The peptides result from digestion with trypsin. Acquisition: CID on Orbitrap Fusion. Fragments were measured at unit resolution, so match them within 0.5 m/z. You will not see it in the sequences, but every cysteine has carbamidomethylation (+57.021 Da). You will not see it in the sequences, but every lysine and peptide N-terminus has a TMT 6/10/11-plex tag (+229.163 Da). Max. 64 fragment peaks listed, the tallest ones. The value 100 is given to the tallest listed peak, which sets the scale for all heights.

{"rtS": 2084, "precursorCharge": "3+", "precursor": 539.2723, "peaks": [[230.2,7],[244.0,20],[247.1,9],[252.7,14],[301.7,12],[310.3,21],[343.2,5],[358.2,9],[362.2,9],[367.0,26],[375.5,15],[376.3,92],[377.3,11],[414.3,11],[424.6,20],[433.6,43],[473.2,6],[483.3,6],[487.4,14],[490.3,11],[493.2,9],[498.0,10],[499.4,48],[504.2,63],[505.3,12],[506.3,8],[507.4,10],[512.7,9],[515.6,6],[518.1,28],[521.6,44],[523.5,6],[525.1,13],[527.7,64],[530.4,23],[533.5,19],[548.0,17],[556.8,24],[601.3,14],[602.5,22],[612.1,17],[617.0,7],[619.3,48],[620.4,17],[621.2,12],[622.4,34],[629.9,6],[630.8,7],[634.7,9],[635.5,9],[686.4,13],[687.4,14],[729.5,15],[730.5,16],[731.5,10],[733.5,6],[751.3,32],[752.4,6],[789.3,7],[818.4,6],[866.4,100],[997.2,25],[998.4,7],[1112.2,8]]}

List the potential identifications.
- QYTEDMDQK - 99%

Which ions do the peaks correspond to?
y2 504.2, y2^2 252.7, y3 619.3, y3^2 310.3, y6^2 498.0, y8^2 629.9, b1 358.2, b3 622.4, b4 751.3, b5 866.4, b6^2 499.4, b7^2 556.8, y2-NH3 487.4, y3-H2O 601.3, b6-H2O^2 490.3, a2 493.2, y1 or b4^2 376.3, b5^2 or y5^2 433.6, parent-H2O^3 533.5, y2 13C 505.3, y3 13C 620.4, b4 13C 752.4